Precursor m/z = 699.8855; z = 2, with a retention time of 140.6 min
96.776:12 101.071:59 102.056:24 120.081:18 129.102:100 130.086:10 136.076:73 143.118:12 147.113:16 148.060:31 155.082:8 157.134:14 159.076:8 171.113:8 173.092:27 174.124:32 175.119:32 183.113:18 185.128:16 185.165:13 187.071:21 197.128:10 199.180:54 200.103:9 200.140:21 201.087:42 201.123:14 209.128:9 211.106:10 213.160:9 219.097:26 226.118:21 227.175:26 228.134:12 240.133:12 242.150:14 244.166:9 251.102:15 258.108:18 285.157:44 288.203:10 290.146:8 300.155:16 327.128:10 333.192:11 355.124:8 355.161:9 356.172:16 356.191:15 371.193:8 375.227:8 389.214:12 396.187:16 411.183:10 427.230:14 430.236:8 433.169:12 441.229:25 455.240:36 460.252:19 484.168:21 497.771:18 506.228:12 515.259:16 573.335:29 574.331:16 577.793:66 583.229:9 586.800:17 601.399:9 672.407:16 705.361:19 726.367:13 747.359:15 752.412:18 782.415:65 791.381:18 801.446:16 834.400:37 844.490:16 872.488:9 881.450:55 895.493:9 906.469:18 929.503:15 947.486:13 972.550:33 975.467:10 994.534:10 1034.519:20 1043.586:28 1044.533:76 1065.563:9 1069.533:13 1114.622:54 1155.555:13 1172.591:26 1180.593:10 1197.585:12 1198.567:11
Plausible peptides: {"(cam)-VQAAGAGADLISLR": 0.75, "none of these": 0.25}
Peak annotations: Imm-Q (101.071) | a1 (129.102) | y1 (175.119) | b2 (285.157) | y2 (288.203) | b3 (356.191) | b4 (427.230) | y5 (601.399) | y8 (844.490) | y10 (972.550) | y11 (1043.586) | y12 (1114.622)

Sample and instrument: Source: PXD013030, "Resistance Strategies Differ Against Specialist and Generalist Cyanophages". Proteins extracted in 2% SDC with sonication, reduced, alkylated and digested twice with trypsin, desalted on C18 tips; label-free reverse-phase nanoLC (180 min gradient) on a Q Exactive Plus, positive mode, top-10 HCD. Sample details: organism: Synechococcus; treatment: cyanophage infection. The protein sample was treated with trypsin for digestion. For these spectra the fragmentation method was HCD.